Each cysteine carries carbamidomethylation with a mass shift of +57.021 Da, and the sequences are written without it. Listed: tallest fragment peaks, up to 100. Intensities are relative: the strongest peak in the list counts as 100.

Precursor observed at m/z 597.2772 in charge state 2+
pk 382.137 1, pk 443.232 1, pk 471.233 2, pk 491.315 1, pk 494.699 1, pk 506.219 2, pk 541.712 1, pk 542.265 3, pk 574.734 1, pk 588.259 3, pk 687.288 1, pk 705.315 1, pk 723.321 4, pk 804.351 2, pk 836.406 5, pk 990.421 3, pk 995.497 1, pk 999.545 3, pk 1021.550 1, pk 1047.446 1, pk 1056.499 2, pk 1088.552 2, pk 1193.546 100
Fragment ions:
ion	m/z
y7	723.321
y8	836.406
y10	1056.499
b4	471.233
b5	542.265
b7	804.351
b9	990.421
b10	1047.446
y7-H2O	705.315
a4	443.232
prec	1193.546
Rank 1: HGYLAFDGEGK
Est. probability: 0.90
Calculated mass: 1192.5513 Da
Precursor error: -9.6 ppm
Share of listed intensity explained: 87%
Backbone bonds with an ion: 7 of 10
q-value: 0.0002
Source protein: N-acetyltransferase domain-containing protein (PDIGIT_LOCUS3487, A0A9W4U6Q7)
Protein positions: 225-235
Species: Periconia digitata
Stretches of unproven order: G2-Y3, F6-D7, G8-E9

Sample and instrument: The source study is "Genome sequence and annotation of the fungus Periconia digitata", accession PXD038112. Sample origin: Periconia digitata. The proteins underwent trypsin digestion. Data were collected on timsTOF Pro.